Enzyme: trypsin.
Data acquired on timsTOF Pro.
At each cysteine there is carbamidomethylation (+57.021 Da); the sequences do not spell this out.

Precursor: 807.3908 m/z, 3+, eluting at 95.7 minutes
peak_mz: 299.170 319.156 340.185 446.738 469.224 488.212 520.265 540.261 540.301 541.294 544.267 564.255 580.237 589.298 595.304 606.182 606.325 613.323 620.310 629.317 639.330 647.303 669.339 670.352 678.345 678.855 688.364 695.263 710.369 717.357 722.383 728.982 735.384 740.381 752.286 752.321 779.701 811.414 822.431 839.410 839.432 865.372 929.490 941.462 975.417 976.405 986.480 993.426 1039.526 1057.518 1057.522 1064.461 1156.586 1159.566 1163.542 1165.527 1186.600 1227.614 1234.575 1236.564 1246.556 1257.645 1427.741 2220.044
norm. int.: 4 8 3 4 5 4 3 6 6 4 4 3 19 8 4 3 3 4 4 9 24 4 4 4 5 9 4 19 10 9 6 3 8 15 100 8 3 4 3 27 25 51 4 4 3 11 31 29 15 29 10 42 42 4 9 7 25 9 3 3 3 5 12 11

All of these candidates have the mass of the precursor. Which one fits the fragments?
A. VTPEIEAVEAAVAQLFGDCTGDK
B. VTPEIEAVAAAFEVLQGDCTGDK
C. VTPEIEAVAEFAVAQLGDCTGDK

C, VTPEIEAVAEFAVAQLGDCTGDK. b and y ions with a match: 9 for A, 10 for B and 17 for C.

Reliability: 99%
Fragment annotation: y7+ (752.286), y8+ (865.372), y10+ (1064.461), y9+ (993.426), b11+ (1186.600), internal-PEIEAV (639.330), y6+ (695.263), y5+ (580.237), b10+ (1039.526), b7+ (740.381), b14+ (1427.741), y21+ (2220.044), y9-NH3+ (976.405), y11+ (1163.542), y3+ (319.156), internal-PEIEA (540.261), b5+ (540.301), internal-PEIE (469.224), b12+ (1257.645), y9-H2O++ (488.212), b6+ (669.339), internal-VAQ (299.170), y9-H2O+ (975.417), internal-PEI (340.185), y12+ (1234.575)